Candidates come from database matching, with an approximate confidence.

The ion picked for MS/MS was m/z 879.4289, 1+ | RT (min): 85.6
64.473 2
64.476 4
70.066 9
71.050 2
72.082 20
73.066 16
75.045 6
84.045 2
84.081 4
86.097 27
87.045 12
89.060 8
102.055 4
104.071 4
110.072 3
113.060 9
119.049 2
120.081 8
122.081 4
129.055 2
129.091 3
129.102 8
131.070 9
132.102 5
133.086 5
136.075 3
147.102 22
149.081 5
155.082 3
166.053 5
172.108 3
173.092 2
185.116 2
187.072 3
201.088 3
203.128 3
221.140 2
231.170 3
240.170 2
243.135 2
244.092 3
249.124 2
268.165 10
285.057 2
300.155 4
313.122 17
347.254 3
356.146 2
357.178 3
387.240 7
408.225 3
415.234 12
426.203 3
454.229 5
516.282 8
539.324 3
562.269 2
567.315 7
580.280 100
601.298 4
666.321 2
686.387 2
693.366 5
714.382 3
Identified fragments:
mz,ion
166.053,y1+ +M(ox)
313.122,y2+ +F
426.203,y3+ +L
580.280,y5+ +PG
693.366,y6+ +I
187.072,b2+ +GE
300.155,b3+ +I
454.229,b5+ +PG
567.315,b6+ +L
714.382,b7+ +F
249.124,y2-CH4SO+
516.282,y5-CH4SO+
686.387,a7+
155.082,int. PG
243.135,int. EI
268.165,int. IPG
415.234,int. PGLF
70.066,immonium P
84.045,immonium E-H2O
86.097,immonium L/I
102.055,immonium E
120.081,immonium F
First choice: GEIPGLFM(ox)
ID confidence: very high, 99%
Next best: none
Mods: oxidation on M8
Chemical formula: C40H62N8O12S
Precursor error: +0.9 ppm
Intensity explained: 53%
Cleavages seen: 5 of 7
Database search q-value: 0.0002
Taxon: Homo sapiens
Order not fixed by the main ion series: G1-E2, P4-G5

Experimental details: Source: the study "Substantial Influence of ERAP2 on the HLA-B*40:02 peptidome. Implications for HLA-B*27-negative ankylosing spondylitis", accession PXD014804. The sample was obtained from Homo sapiens. Conditions of this sample: strain: HMy2.C1R transfected with HLA-B*40:02; material: B lymphoblastoid cells; extract: HLA class I-bound peptides (W6/32 immunoaffinity, acid elution). No protease step here; the peptides were measured undigested. Run on Q Exactive, fragmented with HCD.